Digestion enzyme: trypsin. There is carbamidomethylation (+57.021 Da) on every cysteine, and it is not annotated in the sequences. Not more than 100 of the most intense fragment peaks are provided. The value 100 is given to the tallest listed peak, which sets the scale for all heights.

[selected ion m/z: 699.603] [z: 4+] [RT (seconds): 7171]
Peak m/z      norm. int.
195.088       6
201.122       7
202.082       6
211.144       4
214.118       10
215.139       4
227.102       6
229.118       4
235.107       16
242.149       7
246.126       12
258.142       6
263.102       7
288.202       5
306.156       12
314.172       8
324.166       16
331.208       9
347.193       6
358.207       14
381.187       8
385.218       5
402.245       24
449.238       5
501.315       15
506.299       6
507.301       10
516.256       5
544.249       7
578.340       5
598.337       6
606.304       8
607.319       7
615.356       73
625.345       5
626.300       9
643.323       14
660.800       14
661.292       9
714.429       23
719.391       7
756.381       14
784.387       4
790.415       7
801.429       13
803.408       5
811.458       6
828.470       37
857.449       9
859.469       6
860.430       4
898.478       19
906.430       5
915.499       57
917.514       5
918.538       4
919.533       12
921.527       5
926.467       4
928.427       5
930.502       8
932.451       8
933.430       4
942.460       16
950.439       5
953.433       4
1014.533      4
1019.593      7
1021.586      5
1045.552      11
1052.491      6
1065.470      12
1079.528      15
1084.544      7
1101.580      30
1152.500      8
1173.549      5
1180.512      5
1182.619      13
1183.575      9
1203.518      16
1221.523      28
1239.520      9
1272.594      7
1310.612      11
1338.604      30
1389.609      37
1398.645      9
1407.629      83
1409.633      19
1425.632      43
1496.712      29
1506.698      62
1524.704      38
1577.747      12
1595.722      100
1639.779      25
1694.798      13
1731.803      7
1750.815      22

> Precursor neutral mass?
With 1.00728 as the proton mass, (m/z − 1.00728) × 4 = 2794.383 Da.

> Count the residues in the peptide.
The peptide is 27 residues long.

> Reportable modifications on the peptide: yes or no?
No, there is none to report.

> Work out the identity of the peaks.
331.208 [y3], 402.245 [y4], 501.315 [y5], 615.356 [y6], 714.429 [y7], 828.470 [y8], 915.499 [y9], 1101.580 [y10], 324.166 [b3], 381.187 [b4], 544.249 [b5], 643.323 [b6], 942.460 [b9], 1079.528 [b10], 626.300 [b12^2], 1338.604 [b13], 1425.632 [b14], 1524.704 [b15], 1595.722 [b16], 1694.798 [b17], 385.218 [y4-17], 598.337 [y6-17], 898.478 [y9-17], 1084.544 [y10-17], 1182.619 [y11-18], 306.156 [b3-18], 660.800 [b13-18^2], 1407.629 [b14-18], 1506.698 [b15-18], 1577.747 [b16-18], 516.256 [a5], 1310.612 [a13], 1496.712 [a15], 195.088 [int(HG)], 202.082 [int(SN)], 214.118 [int(NV)], 258.142 [int(SVA)]

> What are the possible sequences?
- SVHGYVIGEHGDSSVAVWSNVNVAGVR: confident

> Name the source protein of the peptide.
L-lactate dehydrogenase (G4VQZ5), residues 184 to 210; it is shared, with other genes numbering 1.

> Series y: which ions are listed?
y3, y4, y5, y6, y7, y8, y9 and y10.